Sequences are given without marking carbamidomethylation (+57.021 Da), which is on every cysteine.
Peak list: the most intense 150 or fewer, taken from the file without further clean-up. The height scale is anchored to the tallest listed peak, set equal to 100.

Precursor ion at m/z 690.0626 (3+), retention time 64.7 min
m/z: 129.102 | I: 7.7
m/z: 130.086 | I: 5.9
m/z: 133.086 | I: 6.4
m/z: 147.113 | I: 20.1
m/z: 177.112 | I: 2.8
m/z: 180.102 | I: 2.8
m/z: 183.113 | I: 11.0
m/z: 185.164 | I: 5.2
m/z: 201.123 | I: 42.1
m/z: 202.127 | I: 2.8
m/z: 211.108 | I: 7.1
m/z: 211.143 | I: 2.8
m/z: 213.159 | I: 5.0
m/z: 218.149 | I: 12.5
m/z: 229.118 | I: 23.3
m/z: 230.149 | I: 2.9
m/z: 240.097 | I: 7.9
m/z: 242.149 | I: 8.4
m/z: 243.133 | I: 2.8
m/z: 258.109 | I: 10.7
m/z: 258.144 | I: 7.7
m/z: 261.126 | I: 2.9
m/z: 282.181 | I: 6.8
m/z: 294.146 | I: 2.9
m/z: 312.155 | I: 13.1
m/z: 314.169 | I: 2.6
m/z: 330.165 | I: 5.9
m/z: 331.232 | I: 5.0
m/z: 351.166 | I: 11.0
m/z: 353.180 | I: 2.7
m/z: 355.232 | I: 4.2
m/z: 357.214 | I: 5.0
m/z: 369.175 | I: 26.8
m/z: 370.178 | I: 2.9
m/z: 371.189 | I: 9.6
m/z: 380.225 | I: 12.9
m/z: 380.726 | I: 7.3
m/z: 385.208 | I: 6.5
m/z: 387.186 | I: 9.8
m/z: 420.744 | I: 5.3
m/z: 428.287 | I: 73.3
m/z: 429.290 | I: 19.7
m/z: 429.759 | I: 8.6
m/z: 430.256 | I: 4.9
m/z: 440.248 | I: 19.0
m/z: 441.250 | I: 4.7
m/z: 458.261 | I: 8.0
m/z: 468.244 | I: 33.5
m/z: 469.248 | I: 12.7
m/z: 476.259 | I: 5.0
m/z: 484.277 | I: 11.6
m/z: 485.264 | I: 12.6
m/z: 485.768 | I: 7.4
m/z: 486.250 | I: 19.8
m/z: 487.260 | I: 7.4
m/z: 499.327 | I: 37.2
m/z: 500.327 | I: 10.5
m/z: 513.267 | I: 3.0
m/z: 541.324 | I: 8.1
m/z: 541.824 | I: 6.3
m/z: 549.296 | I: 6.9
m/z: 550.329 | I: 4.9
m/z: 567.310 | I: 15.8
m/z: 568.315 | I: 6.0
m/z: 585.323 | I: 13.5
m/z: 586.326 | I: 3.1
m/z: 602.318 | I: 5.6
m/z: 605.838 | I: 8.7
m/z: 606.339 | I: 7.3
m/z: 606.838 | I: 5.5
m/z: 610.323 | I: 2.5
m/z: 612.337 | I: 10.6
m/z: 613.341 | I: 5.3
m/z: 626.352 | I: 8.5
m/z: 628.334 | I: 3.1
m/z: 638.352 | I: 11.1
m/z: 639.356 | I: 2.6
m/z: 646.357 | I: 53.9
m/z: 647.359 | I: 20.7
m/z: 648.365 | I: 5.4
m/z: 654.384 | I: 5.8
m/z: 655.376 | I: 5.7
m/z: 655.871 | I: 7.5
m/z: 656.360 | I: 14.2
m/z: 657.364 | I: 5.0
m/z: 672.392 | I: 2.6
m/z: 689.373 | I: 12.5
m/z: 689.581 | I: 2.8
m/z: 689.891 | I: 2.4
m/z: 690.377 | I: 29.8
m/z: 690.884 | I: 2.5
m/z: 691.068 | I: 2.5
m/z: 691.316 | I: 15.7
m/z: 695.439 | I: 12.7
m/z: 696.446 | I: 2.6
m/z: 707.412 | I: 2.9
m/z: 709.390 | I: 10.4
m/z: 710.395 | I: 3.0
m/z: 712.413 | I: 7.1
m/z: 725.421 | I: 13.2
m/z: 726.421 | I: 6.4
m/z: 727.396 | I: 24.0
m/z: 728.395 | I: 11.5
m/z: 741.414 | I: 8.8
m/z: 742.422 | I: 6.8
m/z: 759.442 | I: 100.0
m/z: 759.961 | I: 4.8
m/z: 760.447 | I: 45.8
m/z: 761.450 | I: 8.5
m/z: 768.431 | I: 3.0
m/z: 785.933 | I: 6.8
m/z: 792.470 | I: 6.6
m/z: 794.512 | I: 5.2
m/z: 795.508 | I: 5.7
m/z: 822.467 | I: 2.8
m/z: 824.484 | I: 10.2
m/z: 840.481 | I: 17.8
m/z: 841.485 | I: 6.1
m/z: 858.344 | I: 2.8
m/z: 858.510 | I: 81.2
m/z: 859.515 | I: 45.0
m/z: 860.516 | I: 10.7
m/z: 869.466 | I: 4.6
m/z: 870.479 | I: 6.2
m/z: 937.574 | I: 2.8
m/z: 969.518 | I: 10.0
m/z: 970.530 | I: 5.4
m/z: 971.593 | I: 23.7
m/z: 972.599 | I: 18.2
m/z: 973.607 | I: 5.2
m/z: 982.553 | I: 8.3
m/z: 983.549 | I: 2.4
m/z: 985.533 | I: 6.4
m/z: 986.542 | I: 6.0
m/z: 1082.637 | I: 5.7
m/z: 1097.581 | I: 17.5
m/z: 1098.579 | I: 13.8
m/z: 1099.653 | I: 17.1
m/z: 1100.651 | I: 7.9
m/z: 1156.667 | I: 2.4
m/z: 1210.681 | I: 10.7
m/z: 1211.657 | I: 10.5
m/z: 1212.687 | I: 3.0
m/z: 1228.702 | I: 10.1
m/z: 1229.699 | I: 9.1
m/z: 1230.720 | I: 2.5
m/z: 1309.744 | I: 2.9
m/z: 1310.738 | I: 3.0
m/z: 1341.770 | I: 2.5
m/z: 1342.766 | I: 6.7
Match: EVTGVVAALEQLVLM[Oxidation]APLAK [almost certain]
Mods: oxidation on M15
Chemical formula: C93H162N22O28S
Precursor mass error: +0.5 ppm
Bonds covered: 18 of 19
Protein match: E3 ubiquitin-protein ligase RNF10 (RNF10, Q8N5U6)
Order not fixed by the main ion series: E1-V2
Assigned peaks:
147.113 y1
218.149 y2
331.232 y3
428.287 y4
499.327 y5
646.357 y6
759.442 y7
380.225 y7 2+
858.510 y8
429.759 y8 2+
971.593 y9
1099.653 y10
550.329 y10 2+
1228.702 y11
1341.770 y12
229.118 b2
330.165 b3
387.186 b4
486.250 b5
585.323 b6
656.360 b7
727.396 b8
840.481 b9
969.518 b10
1097.581 b11
1309.744 b13
129.102 y1-H2O
130.086 y1-NH3
695.439 y7-CH4SO
794.512 y8-CH4SO
1211.657 y11-NH3
211.108 b2-H2O
312.155 b3-H2O
369.175 b4-H2O
468.244 b5-H2O
567.310 b6-H2O
638.352 b7-H2O
709.390 b8-H2O
822.467 b9-H2O
201.123 a2
458.261 a5
185.164 internal LV-CO
211.143 internal PL
213.159 internal LV
240.097 internal EQ-H2O
242.149 internal QL
243.133 internal LE
258.109 internal EQ
258.144 internal VTG
261.126 internal LM[Oxidation]
282.181 internal APL
314.169 internal ALE
353.180 internal LEQ-H2O
355.232 internal VAAL
357.214 internal VTGV
371.189 internal LEQ
385.208 internal AALE
484.277 internal LEQL
202.127 a2 isotope
370.178 b4-H2O isotope
380.726 y7 2+ isotope
429.290 y4 isotope
469.248 b5-H2O isotope
500.327 y5 isotope
568.315 b6-H2O isotope
586.326 b6 isotope
639.356 b7-H2O isotope
647.359 y6 isotope
648.365 y6 2nd isotope
657.364 b7 isotope
696.446 y7-CH4SO isotope
710.395 b8-H2O isotope
728.395 b8 isotope
760.447 y7 isotope
761.450 y7 2nd isotope
841.485 b9 isotope
859.515 y8 isotope
860.516 y8 2nd isotope
970.530 b10 isotope
972.599 y9 isotope
973.607 y9 2nd isotope
1098.579 b11 isotope
1100.651 y10 isotope
1229.699 y11 isotope
1310.738 b13 isotope

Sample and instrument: In terms of species, the sample is from Homo sapiens. The proteins underwent trypsin digestion. The peptide ions were fragmented by HCD.